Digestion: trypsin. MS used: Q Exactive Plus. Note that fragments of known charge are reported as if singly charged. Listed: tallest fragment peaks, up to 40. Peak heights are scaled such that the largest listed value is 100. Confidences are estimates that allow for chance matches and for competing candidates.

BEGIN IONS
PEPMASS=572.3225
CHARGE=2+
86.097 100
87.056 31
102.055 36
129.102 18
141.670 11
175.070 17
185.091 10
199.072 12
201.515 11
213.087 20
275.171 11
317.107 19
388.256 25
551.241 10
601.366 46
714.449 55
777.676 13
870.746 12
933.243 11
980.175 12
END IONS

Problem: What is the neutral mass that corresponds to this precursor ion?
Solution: Applying (m/z − 1.00728) × 2 yields 1142.630 Da.

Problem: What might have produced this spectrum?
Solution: SDNLINVLGAK
How sure: 99%
Other possibilities: n/a

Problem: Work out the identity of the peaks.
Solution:
86.097 immonium L/I
87.056 immonium N
129.102 y1-H2O
175.070 a2
275.171 y3
317.107 b3
388.256 y4
601.366 y6
714.449 y7

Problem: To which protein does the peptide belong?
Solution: Uncharacterized conserved protein YkwD, contains CAP (CSP/antigen 5/PR1) domain (SAMN05444388_10210, A0A1M6XVB7), residues 98 to 108.

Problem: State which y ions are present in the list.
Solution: y3, y4, y6 and y7.

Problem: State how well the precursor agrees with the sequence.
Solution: From the calculated m/z, 572.3220, an error of +0.8 ppm follows.

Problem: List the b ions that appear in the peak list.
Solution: b3.